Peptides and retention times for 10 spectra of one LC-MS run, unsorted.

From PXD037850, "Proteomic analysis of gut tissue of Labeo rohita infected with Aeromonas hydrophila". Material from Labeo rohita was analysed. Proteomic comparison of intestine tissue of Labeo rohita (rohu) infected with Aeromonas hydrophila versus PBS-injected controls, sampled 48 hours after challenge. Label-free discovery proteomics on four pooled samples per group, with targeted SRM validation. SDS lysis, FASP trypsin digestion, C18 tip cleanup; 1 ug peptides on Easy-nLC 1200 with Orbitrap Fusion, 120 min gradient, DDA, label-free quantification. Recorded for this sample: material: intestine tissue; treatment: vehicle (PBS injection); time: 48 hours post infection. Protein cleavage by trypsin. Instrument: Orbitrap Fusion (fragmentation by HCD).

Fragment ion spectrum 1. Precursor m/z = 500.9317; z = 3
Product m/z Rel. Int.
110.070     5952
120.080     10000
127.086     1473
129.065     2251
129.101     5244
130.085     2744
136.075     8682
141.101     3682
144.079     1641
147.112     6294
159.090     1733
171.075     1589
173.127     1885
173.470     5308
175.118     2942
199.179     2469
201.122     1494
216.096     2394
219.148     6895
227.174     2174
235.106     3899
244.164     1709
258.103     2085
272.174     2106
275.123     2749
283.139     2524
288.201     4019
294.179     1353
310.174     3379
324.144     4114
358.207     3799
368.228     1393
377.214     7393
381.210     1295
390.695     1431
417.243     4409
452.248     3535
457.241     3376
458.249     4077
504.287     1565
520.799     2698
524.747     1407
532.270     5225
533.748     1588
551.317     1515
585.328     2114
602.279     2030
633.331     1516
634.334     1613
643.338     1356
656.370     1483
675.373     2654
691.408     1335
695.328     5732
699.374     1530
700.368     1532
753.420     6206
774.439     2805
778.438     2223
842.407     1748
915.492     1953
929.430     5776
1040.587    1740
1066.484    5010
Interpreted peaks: y1 +K (147.112), y2 +Y (310.174), y3 +A (381.210), y4 +A (452.248), y5 +V (551.317), y7 +NL (778.438), y8 +H (915.492), y8^2 (458.249), y11^2 +EQI (643.338), y12^2 +N (700.368), b2 +TN (216.096), y1-H2O (129.101), y1-NH3 (130.085), y11-H2O^2 (634.334), imm(H) (110.070), imm(Y) (136.075)
Candidate sequences:
1. TNEQIHNLVAAYK, 99%
RT (min): 47.0

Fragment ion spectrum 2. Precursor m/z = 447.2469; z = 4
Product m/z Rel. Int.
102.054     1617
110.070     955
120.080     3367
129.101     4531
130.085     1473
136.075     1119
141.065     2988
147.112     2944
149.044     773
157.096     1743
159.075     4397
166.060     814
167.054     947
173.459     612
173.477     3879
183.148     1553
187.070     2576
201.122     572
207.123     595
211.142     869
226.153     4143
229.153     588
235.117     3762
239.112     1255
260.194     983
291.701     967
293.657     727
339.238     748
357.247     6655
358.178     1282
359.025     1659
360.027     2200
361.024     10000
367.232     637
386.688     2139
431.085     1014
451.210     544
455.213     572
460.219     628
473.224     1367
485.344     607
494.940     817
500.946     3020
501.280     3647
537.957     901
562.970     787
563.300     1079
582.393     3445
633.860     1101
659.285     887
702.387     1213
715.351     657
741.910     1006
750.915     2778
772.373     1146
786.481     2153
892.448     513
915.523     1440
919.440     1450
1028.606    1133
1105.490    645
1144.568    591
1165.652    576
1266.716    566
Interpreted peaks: y1 +K (147.112), y2 +L (260.194), y3 +P (357.247), y4 +K (485.344), y5 +P (582.393), y5^2 (291.701), y7 +GF (786.481), y8 +E (915.523), y9 +L (1028.606), y11 +TH (1266.716), y11^2 (633.860), y12^2 +H (702.387), y13^2 +P (750.915), y13^3 (500.946), y15^3 +GE (562.970), b2 +VG (157.096), y1-NH3 (130.085), y3-H2O (339.238), y13-H2O^2 (741.910), a2 (129.101), internal PHTH (473.224), internal PHTHLE (715.351), imm(E) (102.054), imm(H) (110.070), imm(F) (120.080), y13^3+i (501.280), y15^3+i (563.300)
Candidate sequences:
1. VGEPHTHLEGFPKPLK, 99%
RT (min): 39.4

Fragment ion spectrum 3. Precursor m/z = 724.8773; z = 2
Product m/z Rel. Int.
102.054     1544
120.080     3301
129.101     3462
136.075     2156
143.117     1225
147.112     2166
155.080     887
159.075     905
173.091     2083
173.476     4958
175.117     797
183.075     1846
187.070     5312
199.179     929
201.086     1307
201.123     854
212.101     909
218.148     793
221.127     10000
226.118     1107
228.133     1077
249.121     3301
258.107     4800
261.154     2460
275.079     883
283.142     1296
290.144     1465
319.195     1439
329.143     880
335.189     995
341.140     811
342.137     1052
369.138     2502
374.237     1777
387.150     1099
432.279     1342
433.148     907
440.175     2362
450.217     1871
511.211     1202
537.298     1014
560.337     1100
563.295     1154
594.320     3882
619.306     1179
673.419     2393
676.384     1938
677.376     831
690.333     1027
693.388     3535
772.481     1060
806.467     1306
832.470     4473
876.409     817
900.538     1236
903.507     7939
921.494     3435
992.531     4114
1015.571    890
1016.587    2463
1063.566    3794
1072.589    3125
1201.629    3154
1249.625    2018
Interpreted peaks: y1 +K (147.112), y3 +ST (335.189), y4 +D (450.217), y5 +I (563.295), y6 +L (676.384), y8 +GV (832.470), y9 +A (903.507), y10 +I (1016.587), b2 +GT (159.075), b4 +NC(cam) (433.148), y1-H2O (129.101)
Candidate sequences:
1. GTNC(cam)IAGVLIDSTK, 99%
Probable co-eluting peptide: TFEGDQVLQITAK, 2+, precursor 725.38. Ions: y2 (218.148), b2 (249.121), y3 (319.195), y4 (432.279), y5 (560.337), y6 (673.419), y8 (900.538), y9 (1015.571), y10 (1072.589), y11 (1201.629)
RT (min): 65.9

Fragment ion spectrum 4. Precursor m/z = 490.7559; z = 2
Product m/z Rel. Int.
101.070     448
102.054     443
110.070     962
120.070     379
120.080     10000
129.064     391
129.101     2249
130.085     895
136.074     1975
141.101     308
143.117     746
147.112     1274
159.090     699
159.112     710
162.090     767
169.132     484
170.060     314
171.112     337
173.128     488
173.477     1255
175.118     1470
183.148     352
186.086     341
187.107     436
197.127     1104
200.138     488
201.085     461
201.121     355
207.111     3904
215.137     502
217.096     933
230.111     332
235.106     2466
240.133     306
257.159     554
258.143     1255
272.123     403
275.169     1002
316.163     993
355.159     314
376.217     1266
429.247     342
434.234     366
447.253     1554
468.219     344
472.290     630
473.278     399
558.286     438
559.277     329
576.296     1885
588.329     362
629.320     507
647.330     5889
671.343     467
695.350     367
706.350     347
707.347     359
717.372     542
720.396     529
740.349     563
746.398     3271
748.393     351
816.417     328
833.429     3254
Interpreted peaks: y1 +K (147.112), y2 +Q (275.169), y3 +T (376.217), y4 +A (447.253), y5 +E (576.296), y6 +A (647.330), y7 +V (746.398), y8 +S (833.429), b2 +FS (235.106), y1-H2O (129.101), y1-NH3 (130.085), y2-H2O (257.159), y2-NH3 (258.143), y4-H2O (429.247), y5-H2O (558.286), y6-H2O (629.320), b2-H2O (217.096), b3-H2O (316.163), a2 (207.111), internal VA-CO (143.117), internal SV-CO (159.112), internal VA (171.112), internal SV (187.107), internal AE (201.085), internal TQ (230.111), internal AEA (272.123), imm(Q) (101.070), imm(E) (102.054), imm(F) (120.080)
Candidate sequences:
1. FSVAEATQK, 99%
RT (min): 36.8

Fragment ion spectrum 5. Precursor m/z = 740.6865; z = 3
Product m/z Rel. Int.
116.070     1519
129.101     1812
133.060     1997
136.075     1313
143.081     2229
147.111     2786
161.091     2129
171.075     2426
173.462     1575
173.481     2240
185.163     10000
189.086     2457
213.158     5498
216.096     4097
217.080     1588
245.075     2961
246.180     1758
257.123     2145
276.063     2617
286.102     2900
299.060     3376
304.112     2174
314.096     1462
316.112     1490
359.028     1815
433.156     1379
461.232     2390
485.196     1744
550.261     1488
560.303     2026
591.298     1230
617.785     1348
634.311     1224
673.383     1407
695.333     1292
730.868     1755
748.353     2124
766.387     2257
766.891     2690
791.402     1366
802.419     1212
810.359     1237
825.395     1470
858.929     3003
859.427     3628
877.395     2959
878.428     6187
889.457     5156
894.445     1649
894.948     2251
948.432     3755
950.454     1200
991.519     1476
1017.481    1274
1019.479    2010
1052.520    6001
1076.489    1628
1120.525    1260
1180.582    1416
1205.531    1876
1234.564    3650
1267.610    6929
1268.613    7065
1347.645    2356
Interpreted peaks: y1 +K (147.111), y2 +V (246.180), y5 +SEE (591.298), y7 +YA (825.395), y9 +GH (1019.479), y10 +T (1120.525), y11 +N (1234.564), y11^2 (617.785), y12 +L (1347.645), y13^2 +L (730.868), y14^2 +A (766.387), y16^2 +GQ (858.929), y17^2 +A (894.445), b2 +ST (189.086), b3 +D (304.112), b4 +E (433.156), y1-H2O (129.101), y18-NH3^2 (950.454), b2-H2O (171.075), b3-H2O (286.102), a2 (161.091), internal AGQ (257.123), internal DEA (316.112), imm(Y) (136.075), y14^2+i (766.891), y16^2+i (859.427), y17^2+i (894.948)
Candidate sequences:
1. STDEAGQALLNTGHYASEEVK, 99%
Probable co-eluting peptide: IVSQYSELVNEAK, 2+, precursor 740.39. Ions: b2 (213.158), y4 (461.232), y5 (560.303), y6 (673.383), y8 (889.457), y9 (1052.520), y10 (1180.582), y11 (1267.610)
RT (min): 57.5

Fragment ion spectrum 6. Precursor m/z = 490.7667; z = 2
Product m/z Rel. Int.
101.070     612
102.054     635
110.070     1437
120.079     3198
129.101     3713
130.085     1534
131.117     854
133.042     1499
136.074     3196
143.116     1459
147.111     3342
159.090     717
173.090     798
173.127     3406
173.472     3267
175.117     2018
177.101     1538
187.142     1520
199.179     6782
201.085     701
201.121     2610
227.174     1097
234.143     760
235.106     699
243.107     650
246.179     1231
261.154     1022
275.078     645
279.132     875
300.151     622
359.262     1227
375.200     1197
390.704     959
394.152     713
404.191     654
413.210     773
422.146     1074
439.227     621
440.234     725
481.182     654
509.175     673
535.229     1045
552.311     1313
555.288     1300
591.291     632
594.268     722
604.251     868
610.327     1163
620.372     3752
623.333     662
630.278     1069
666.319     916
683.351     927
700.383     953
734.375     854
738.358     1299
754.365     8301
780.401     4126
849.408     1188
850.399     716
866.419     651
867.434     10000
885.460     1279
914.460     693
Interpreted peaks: y1 +K (147.111), y2 +V (246.179), y3 +L (359.262), y6 +GGF (620.372), y7 +C(cam) (780.401), y7^2 (390.704), y8 +S (867.434), b2 +IS (201.121), y1-H2O (129.101), y1-NH3 (130.085), y8-NH3 (850.399), b6-H2O (604.251), a2 (173.127), internal C(cam)GG (275.078), internal GGFL (375.200), internal C(cam)GGF (422.146), imm(F) (120.079), imm(C(cam)) (133.042)
Candidate sequences:
1. ISC(cam)GGFLVK, 99%
RT (min): 50.1

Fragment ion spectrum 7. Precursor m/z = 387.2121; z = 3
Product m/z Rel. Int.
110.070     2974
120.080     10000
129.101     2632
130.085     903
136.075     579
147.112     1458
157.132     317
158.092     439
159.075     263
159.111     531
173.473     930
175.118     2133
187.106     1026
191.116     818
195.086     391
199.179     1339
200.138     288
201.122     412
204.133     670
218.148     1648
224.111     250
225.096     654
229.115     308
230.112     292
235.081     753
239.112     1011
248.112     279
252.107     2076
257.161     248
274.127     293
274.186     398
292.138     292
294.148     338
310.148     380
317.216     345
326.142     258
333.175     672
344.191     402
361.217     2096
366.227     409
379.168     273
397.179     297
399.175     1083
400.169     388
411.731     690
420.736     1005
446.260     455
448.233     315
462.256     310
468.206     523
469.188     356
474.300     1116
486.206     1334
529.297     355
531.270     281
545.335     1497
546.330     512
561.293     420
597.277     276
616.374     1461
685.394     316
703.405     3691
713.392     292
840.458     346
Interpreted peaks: y1 +R (175.118), y2 +V (274.186), y3 +S (361.217), y4 +L (474.300), y5 +A (545.335), y6 +A (616.374), y7 +S (703.405), y8 +H (840.458), y8^2 (420.736), b4^2 (229.115), y1-NH3 (158.092), y2-NH3 (257.161), y3-NH3 (344.191), y7-H2O (685.394), y8-H2O^2 (411.731), y9-H2O^2 (462.256), b6-H2O (597.277), a2 (191.116), internal SA (159.075), internal SV-CO (159.111), internal SV (187.106), internal LS (201.122), internal HS (225.096), internal SAA (230.112), internal TH (239.112), internal ATH-H2O (292.138), internal ATH (310.148), internal THS (326.142), internal ATHS (397.179), imm(H) (110.070), imm(F) (120.080)
Candidate sequences:
1. FATHSAALSVR, 99%
Probable co-eluting peptide: NHFSPELDAK, 3+, precursor 386.52. Ions: y1 (147.112), y2 (218.148), b2 (252.107), y3 (333.175), b3 (399.175), y4 (446.260), b4 (486.206)
RT (min): 32.9

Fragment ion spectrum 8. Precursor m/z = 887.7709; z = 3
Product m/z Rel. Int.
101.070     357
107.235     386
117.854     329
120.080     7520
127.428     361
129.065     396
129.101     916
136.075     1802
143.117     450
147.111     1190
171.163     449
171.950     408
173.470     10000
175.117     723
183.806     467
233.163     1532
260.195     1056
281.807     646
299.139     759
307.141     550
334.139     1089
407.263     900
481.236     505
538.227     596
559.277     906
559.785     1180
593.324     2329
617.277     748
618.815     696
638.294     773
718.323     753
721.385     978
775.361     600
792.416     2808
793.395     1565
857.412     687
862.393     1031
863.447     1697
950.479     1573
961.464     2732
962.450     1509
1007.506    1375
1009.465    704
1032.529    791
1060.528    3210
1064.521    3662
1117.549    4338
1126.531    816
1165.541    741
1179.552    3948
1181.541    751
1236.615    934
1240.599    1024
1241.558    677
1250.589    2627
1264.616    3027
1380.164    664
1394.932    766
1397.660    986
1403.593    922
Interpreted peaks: y1 +K (147.111), y2 +L (260.195), y3 +F (407.263), y5 +GE (593.324), y6 +Q (721.385), y7 +A (792.416), y8 +A (863.447), y9 +S (950.479), y10 +G (1007.506), y11 +G (1064.521), y12 +D (1179.552), y13 +A (1250.589), y14 +F (1397.660), b7 (775.361), b8 +S (862.393), b9 +V (961.464), b9^2 (481.236), b10 +V (1060.528), b11 +G (1117.549), b11^2 (559.277), b12 +F (1264.616), y1-H2O (129.101), y13-NH3^2 (617.277), b20-NH3^2 (962.450), a2 (233.163), imm(Q) (101.070), imm(F) (120.080)
Candidate sequences:
1. FIGDRDASVVGFFADGGSAAQGEFLK, 99%
RT (min): 90.4

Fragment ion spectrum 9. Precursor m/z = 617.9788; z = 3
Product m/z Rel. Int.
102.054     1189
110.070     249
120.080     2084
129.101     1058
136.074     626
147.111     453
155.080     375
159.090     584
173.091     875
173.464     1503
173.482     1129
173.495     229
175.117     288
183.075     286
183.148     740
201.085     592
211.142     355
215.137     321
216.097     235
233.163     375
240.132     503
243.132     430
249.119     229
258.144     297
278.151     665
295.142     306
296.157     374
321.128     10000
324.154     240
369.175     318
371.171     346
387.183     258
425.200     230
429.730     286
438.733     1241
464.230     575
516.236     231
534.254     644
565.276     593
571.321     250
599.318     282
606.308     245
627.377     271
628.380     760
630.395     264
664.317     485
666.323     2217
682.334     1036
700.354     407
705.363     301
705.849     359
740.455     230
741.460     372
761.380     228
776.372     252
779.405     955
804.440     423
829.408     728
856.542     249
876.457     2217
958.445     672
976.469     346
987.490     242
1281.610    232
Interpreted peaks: y1 +K (147.111), y2 +M (278.151), y3 +W (464.230), y4 +T (565.276), y5 +T (666.323), y6 +L (779.405), y7 +P (876.457), y7^2 (438.733), y10 +EFE (1281.610), y11^2 +K (705.363), b2 +EA (201.085), b6 (700.354), y1-H2O (129.101), y7-H2O^2 (429.730), y8-H2O (987.490), b2-H2O (183.075), b3-H2O (296.157), b4-H2O (425.200), b6-H2O (682.334), b7-H2O (829.408), b8-H2O (958.445), a1 (102.054), a2 (173.091), internal PL-CO (183.148), internal PL (211.142), internal LT (215.137), internal EK-H2O (240.132), internal LE (243.132), internal EK (258.144), internal EKE-H2O (369.175), internal EKE (387.183), internal EKEF (534.254), internal PLTTW (599.318), imm(F) (120.080), imm(W) (159.090)
Candidate sequences:
1. EALEKEFEPLTTWMK, 99%
RT (min): 82.7

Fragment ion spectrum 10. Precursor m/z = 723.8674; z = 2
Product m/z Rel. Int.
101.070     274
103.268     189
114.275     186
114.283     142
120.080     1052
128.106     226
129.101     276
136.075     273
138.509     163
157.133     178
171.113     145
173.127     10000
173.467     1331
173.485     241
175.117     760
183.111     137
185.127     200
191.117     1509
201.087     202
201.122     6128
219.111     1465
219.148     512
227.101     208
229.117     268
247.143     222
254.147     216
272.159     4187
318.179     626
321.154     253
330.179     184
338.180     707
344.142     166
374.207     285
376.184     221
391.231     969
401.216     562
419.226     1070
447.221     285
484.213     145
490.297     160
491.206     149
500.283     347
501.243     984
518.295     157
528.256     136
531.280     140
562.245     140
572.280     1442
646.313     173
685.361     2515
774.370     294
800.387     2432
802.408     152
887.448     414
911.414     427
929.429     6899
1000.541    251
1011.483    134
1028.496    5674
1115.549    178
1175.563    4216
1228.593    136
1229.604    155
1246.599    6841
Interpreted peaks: y1 +R (175.117), y2 +Y (338.180), y3 +Y (501.243), y4 +A (572.280), y5 +L (685.361), y6 +D (800.387), y7 +E (929.429), y8 +V (1028.496), y9 +F (1175.563), y10 +A (1246.599), b2 +TV (201.122), b3 +A (272.159), b4 +F (419.226), b5 +V (518.295), y2-NH3 (321.154), y3-NH3 (484.213), y7-H2O (911.414), y10-H2O (1228.593), b2-H2O (183.111), b3-H2O (254.147), b4-H2O (401.216), b5-H2O (500.283), a2 (173.127), a4 (391.231), a5 (490.297), internal LA-CO (157.133), internal VA (171.113), internal LA (185.127), internal AF-CO (191.117), internal AF (219.111), internal FV-CO (219.148), internal VE (229.117), internal FV (247.143), internal VAF (318.179), internal VED (344.142), internal FVE (376.184), internal AFVE (447.221), imm(F) (120.080), imm(Y) (136.075), y10-H2O+i (1229.604)
Candidate sequences:
1. TVAFVEDLAYYR, 99%
RT (min): 80.4